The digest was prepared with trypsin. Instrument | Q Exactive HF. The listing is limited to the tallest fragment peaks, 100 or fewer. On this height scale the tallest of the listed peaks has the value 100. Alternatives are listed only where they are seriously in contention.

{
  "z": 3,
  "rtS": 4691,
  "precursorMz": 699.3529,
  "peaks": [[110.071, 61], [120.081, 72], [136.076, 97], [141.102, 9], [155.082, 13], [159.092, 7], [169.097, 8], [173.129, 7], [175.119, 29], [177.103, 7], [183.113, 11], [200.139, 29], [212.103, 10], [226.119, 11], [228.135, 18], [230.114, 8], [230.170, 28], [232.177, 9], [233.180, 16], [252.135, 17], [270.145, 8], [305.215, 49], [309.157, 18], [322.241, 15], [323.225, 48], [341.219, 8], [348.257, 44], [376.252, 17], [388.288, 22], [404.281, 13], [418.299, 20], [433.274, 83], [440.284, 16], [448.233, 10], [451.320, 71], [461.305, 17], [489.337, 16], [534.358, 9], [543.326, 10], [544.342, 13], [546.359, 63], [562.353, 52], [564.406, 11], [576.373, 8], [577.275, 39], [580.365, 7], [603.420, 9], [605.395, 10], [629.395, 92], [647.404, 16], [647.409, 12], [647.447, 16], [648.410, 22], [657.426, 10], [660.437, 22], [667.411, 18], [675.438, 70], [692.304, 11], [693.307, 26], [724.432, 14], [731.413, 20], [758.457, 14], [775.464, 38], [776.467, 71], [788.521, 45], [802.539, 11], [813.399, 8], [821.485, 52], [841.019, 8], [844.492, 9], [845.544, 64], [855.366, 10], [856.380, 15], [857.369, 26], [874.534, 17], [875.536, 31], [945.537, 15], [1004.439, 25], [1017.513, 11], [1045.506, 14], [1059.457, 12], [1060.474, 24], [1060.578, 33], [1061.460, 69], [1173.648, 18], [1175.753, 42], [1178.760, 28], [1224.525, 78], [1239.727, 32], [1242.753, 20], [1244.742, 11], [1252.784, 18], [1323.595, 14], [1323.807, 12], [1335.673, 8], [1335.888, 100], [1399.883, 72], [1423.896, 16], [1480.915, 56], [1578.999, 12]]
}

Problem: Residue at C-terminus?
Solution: R = arginine.

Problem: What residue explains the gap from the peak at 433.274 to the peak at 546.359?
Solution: The residue matching the gap of 113.085 is leucine or isoleucine (L/I), residue mass 113.084.

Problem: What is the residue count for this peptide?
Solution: The peptide has 14 residues.

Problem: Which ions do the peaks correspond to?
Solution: {"175.119": "y1", "448.233": "y3", "577.275": "y4", "692.304": "y5", "855.366": "y6", "1059.457": "y8", "433.274": "b1", "546.359": "b2", "647.404": "b3", "775.464": "b4", "874.534": "b5", "629.395": "b3-18", "120.081": "Imm-F", "136.076": "Imm-Y", "305.215": "tag ion"}

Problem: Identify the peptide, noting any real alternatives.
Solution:
1. [TMTpro]-QITQVYGFYDEC[Carbamidomethyl]LR (confidence 99%)

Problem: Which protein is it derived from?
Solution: Serine/threonine-protein phosphatase 2A catalytic subunit alpha isoform (Ppp2ca, P63331), residues 122 to 135; it is shared, with other genes numbering 3.

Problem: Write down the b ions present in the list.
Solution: b1, b2, b3, b4 and b5.

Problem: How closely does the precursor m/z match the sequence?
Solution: theoretical_mz=699.3529; error=0.0 ppm.

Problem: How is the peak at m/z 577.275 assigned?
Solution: The peak at m/z 577.275 is y4: the last 4 residues (ECLR), charge 1+.